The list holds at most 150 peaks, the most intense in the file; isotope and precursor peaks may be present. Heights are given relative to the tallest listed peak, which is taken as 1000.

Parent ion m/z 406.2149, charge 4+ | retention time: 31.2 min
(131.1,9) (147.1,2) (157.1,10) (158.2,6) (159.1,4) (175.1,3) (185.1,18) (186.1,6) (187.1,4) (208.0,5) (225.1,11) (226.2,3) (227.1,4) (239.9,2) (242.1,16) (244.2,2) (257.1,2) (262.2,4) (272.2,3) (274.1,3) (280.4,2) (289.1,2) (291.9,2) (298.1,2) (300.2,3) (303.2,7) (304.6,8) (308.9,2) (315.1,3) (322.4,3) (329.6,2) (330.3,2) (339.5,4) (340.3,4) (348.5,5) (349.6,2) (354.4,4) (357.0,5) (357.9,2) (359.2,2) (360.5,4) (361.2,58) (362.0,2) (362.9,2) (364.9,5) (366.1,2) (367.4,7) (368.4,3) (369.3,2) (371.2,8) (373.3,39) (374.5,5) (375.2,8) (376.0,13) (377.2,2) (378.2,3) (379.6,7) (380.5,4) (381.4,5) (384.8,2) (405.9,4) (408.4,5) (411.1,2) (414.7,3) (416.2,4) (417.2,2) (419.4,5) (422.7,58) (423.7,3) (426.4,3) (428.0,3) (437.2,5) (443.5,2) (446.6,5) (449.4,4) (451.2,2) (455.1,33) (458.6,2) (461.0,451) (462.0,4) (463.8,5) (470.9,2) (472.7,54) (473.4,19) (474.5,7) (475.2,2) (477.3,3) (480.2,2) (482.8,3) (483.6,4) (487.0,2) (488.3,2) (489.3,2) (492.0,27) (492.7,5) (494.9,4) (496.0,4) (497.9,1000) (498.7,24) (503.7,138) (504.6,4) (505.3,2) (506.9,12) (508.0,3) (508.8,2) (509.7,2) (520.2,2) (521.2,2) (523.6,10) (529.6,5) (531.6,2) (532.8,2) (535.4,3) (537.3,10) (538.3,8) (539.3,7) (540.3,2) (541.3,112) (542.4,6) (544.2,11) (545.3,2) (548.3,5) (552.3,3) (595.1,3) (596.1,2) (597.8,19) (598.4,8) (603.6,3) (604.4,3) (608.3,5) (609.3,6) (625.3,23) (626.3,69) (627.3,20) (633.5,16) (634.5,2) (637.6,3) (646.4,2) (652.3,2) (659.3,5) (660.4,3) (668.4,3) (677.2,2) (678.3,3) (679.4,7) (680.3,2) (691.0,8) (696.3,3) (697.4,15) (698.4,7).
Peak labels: 472.7 (y7++); 361.2 (y8+++ +H); 422.7 (y10+++ +AL); 461.0 (y11+++ +D); 503.7 (y12+++ +Q); 497.9 (y12-H2O+++ or y12-NH3+++); 541.3 (b5 or y8++)
Plausible peptides:
#1 LQDALHERDQLQR: very high
Error: -1.7 ppm | Matched intensity: 69% | Cleavages seen: 5 of 12 | Neutral mass: 1620.830 Da | Order taken from the database: A4-L5, E7-R13

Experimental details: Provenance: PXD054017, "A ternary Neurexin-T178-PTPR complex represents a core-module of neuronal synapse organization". Species in the dataset: Mus musculus and Rattus norvegicus. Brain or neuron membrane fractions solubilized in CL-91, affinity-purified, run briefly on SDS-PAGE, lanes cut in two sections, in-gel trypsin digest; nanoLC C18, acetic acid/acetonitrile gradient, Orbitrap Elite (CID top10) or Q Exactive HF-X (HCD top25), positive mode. Sample details: material: brain membrane fraction; treatment: affinity purification with anti-NRX1A; method: Orbitrap Elite, CID top10. The digestion used trypsin. Tandem mass spectra were obtained by CID. Fragment masses are of low resolution, good to about 0.5 m/z.